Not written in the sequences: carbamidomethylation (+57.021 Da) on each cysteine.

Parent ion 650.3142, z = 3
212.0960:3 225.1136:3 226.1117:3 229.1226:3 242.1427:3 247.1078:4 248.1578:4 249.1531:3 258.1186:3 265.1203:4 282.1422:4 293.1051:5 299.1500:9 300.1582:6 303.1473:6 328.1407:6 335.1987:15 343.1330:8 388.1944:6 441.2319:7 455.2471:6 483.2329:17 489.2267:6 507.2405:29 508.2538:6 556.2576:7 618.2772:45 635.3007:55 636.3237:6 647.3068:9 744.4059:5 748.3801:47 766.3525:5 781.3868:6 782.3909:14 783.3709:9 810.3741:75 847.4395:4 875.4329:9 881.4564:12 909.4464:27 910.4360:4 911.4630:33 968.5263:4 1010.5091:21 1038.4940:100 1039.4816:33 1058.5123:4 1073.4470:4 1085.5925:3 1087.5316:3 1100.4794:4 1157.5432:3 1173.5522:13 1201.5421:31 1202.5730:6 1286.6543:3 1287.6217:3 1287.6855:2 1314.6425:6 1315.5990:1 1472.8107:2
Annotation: 248.1578 = y2, 335.1987 = y3, 507.2405 = y5, 635.3007 = y6, 748.3801 = y7, 911.4630 = y8, 483.2329 = b3, 810.3741 = b6, 909.4464 = b7, 1038.4940 = b8, 1201.5421 = b9, 1314.6425 = b10, 489.2267 = y5-18, 618.2772 = y6-17, 455.2471 = a3, 881.4564 = a7, 1173.5522 = a9, 556.2576 = int. PTEVE
Interpretation: YYRPTEVEYLQGDSTK (near certain)
Modified residues: none | Molecular formula: C87H129N21O30 | Monoisotopic mass: 1947.9214 Da | Error: -0.3 ppm | Matched intensity: 67% | Precursor neutral mass: 1947.921 Da | Stretches of unproven order: Y1-R3, P4-E6, G12-D13, T15-K16

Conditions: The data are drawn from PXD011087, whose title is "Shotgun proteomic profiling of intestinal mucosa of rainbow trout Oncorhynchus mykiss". The material is from Oncorhynchus mykiss. Recorded for this sample: material: posterior intestinal mucosa; treatment: Yersinia ruckeri biotype 2 (A7959-11) bath exposure; time: 3 days post exposure; extract: FASP tryptic digest. Proteolysis was carried out with trypsin. Spectrometer: TripleTOF 5600.